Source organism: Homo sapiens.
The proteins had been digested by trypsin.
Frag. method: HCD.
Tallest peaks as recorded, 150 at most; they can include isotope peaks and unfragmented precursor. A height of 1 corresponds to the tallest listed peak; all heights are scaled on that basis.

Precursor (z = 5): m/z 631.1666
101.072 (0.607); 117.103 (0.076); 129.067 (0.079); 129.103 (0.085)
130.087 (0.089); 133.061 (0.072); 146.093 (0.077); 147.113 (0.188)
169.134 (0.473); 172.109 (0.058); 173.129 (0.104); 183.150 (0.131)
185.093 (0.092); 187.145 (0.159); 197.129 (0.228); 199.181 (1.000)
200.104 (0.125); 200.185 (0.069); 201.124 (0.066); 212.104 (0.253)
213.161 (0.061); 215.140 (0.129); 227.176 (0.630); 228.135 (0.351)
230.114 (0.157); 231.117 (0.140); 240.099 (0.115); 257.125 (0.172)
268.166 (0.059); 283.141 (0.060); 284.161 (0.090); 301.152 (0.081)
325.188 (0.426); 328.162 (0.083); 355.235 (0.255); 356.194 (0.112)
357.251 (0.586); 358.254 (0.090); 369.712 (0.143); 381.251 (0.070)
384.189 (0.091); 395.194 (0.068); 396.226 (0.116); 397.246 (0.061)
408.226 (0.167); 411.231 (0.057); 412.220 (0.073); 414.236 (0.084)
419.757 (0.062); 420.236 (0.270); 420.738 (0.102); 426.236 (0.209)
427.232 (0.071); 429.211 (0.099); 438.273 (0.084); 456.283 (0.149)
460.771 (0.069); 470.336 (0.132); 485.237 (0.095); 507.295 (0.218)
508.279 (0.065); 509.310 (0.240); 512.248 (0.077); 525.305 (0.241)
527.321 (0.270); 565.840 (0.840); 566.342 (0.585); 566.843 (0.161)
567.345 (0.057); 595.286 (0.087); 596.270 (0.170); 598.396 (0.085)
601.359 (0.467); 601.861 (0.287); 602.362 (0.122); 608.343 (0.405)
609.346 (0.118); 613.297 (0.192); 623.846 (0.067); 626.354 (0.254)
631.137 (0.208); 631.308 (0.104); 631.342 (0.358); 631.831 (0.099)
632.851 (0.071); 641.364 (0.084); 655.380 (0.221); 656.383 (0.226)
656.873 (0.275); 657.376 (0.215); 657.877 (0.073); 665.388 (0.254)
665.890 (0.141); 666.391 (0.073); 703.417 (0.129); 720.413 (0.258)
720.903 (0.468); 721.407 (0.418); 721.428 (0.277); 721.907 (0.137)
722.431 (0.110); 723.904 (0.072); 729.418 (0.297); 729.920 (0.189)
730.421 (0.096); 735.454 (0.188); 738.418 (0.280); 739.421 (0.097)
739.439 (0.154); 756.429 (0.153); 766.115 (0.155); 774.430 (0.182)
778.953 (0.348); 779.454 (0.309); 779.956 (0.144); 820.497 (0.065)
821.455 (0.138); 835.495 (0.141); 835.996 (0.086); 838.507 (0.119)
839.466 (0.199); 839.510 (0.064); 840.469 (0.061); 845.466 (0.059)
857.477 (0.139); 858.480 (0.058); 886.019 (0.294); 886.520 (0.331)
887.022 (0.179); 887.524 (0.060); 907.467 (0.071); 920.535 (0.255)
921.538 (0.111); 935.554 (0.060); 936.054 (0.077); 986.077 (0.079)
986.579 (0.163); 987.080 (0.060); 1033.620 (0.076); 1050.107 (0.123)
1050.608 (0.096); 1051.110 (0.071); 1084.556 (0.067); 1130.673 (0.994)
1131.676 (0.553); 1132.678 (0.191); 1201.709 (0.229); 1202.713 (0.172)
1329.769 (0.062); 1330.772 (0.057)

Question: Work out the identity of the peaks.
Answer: 101.072 imm Q | 129.103 y1-H2O | 130.087 y1-NH3 | 147.113 y1 | 169.134 internal PV-CO | 172.109 internal AQ-CO | 173.129 internal TV-CO | 187.145 internal TI-CO | 197.129 internal PV | 199.181 a2 | 200.104 internal AQ | 200.185 a2 M+1 | 201.124 internal TV | 212.104 internal QT-H2O | 213.161 internal IV | 215.140 internal TI | 227.176 b2 | 228.135 internal VQ | 230.114 internal QT | 257.125 internal QQ | 268.166 internal PLG | 283.141 internal QTA-H2O | 301.152 internal QTA | 325.188 internal PVQ | 328.162 internal QQA | 355.235 b3 | 356.194 internal VQQ | 357.251 y3 | 358.254 y3 M+1 | 396.226 internal PLGQ | 414.236 internal IQTA | 426.236 internal TPVQ | 427.232 internal VQQA | 429.211 internal QTAQ | 438.273 b4-H2O | 456.283 b4 | 460.771 y8²⁺ | 470.336 y4 | 509.310 b5-H2O | 525.305 internal PVQTV | 527.321 b5 | 565.840 y10²⁺ | 566.342 y10²⁺ M+1 | 566.843 y10²⁺ M+2 | 567.345 y10²⁺ M+3 | 598.396 y5 | 601.359 y11²⁺ | 601.861 y11²⁺ M+1 | 602.362 y11²⁺ M+2 | 626.354 internal PVQTVT | 655.380 b6 | 656.873 y12-NH3²⁺ | 657.376 y12-NH3²⁺ M+1 | 657.877 y12-NH3²⁺ M+2 | 665.388 y12²⁺ | 665.890 y12²⁺ M+1 | 666.391 y12²⁺ M+2 | 720.903 y13-NH3²⁺ | 721.407 y13-NH3²⁺ M+1 | 721.907 y13-NH3²⁺ M+2 | 729.418 y13²⁺ | 729.920 y13²⁺ M+1 | 730.421 y13²⁺ M+2 | 735.454 y6 | 738.418 b7-H2O | 739.421 b7-H2O M+1 | 756.429 b7 | 778.953 y14²⁺ | 779.454 y14²⁺ M+1 | 779.956 y14²⁺ M+2 | 835.495 y15²⁺ | 835.996 y15²⁺ M+1 | 839.466 b8-H2O | 840.469 b8-H2O M+1 | 857.477 b8 | 858.480 b8 M+1 | 886.019 y16²⁺ | 886.520 y16²⁺ M+1 | 887.022 y16²⁺ M+2 | 887.524 y16²⁺ M+3 | 920.535 y8 | 921.538 y8 M+1 | 935.554 y17²⁺ | 936.054 y17²⁺ M+1 | 986.077 y18²⁺ | 986.579 y18²⁺ M+1 | 987.080 y18²⁺ M+2 | 1033.620 y9 | 1050.107 y19²⁺ | 1050.608 y19²⁺ M+1 | 1051.110 y19²⁺ M+2 | 1130.673 y10 | 1131.676 y10 M+1 | 1132.678 y10 M+2 | 1201.709 y11 | 1202.713 y11 M+1 | 1329.769 y12 | 1330.772 y12 M+1

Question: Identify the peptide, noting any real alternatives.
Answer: IIQTAQTTPVQTVTIVQQAPLGQHQLPIK, 99%